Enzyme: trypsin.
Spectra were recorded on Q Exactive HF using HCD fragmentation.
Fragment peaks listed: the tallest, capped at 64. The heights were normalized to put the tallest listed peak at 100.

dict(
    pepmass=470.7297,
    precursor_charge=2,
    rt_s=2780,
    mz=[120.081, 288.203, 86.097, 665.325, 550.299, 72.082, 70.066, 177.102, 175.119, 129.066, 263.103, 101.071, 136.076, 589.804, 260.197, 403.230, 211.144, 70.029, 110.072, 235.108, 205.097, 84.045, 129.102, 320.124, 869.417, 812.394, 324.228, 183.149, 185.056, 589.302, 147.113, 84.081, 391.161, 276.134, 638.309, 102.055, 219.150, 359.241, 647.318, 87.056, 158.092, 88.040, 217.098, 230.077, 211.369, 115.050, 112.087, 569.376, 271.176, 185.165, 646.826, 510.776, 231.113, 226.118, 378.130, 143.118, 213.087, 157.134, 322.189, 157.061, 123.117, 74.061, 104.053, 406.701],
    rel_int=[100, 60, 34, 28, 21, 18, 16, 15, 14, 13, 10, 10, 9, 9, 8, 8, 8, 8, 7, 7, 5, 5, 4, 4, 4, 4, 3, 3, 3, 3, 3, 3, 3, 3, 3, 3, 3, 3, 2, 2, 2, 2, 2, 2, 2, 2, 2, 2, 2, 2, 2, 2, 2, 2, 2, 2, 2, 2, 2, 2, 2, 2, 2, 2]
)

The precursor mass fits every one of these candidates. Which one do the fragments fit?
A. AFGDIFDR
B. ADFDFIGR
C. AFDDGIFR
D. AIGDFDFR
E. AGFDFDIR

Candidate E.

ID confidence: firm, 99%
Fragment assignments:
86.097 immonium L/I
88.040 immonium D
101.071 a2
112.087 immonium R-NH3
120.081 immonium F
129.066 b2
158.092 y1-NH3
175.119 y1
177.102 internal GF-CO
205.097 internal GF
235.108 internal FD-CO
263.103 internal FD
271.176 y2-NH3
276.134 b3
288.203 y2
320.124 internal GFD
378.130 internal DFD
391.161 b4
403.230 y3
406.701 y6++
550.299 y4
647.318 y5-H2O
665.325 y5
812.394 y6
869.417 y7